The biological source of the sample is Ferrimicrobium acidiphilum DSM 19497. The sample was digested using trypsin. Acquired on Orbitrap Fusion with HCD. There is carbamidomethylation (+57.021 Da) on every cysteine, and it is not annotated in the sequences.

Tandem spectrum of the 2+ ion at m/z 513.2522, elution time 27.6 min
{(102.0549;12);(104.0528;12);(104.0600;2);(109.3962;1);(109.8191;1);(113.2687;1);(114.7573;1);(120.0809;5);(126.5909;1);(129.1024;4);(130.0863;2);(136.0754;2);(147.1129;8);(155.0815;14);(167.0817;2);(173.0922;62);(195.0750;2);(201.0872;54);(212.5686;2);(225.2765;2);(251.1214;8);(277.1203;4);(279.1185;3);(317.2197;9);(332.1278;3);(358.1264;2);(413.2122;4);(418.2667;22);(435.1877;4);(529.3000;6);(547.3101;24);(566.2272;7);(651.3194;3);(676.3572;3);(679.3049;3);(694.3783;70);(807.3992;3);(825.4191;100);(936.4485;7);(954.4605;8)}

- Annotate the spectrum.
  102.0549 imm E | 104.0528 imm M | 120.0809 imm F | 129.1024 y1-H2O | 130.0863 y1-NH3 | 147.1129 y1 | 173.0922 a2 | 201.0872 b2 | 251.1214 internal MF-CO | 277.1203 internal FE | 279.1185 internal MF | 317.2197 y3 | 332.1278 b3 | 413.2122 y7++ | 418.2667 y4 | 435.1877 internal FETG | 529.3000 y5-H2O | 547.3101 y5 | 694.3783 y6 | 825.4191 y7 | 936.4485 y8-H2O | 954.4605 y8

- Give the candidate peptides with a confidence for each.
  AQ[Deamidated]MFETGIK
Certainty: very high

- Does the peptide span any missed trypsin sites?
  Zero.

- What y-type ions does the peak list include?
  y1, y3, y4, y5, y6, y7 and y8.